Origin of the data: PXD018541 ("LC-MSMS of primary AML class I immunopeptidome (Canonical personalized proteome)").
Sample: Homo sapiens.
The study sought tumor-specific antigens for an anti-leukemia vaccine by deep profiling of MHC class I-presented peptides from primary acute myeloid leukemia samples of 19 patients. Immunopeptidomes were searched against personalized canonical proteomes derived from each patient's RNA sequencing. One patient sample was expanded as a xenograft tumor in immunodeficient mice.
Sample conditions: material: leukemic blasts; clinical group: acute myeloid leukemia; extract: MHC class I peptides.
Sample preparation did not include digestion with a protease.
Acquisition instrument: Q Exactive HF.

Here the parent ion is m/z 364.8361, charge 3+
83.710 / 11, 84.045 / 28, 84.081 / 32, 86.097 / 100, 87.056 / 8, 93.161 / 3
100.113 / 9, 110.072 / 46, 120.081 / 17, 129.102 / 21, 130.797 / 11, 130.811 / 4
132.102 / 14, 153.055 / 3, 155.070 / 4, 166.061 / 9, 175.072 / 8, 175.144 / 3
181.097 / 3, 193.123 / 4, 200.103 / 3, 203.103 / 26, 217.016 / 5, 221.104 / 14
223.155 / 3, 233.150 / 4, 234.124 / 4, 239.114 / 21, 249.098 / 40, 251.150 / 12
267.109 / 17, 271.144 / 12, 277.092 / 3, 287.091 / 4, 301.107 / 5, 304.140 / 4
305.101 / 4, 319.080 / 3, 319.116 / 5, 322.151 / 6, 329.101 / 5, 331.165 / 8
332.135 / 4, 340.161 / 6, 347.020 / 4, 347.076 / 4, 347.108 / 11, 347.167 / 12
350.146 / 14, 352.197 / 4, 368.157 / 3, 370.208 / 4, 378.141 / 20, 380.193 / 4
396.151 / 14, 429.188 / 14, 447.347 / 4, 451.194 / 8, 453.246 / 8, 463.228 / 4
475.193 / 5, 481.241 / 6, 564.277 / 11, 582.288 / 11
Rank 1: EHEPETHTL (prob. 99%)
PTMs: none
Molecular formula: C46H69N13O18
Calculated monoisotopic mass: 1091.4884 Da
Precursor error: -1.7 ppm
Explained intensity: 48%
Cleavages seen: 5 of 8
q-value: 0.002
Peak annotations: 132.102 y1, 233.150 y2, 370.208 y3, 267.109 b2, 396.151 b3, 352.197 y3-H2O, 453.246 y4-H2O, 582.288 y5-H2O, 249.098 b2-H2O, 378.141 b3-H2O, 475.193 b4-H2O, 239.114 a2, 368.157 a3, 322.151 int. THT-H2O, 340.161 int. THT, 84.045 E-H2O immonium, 86.097 L/I immonium, 110.072 H immonium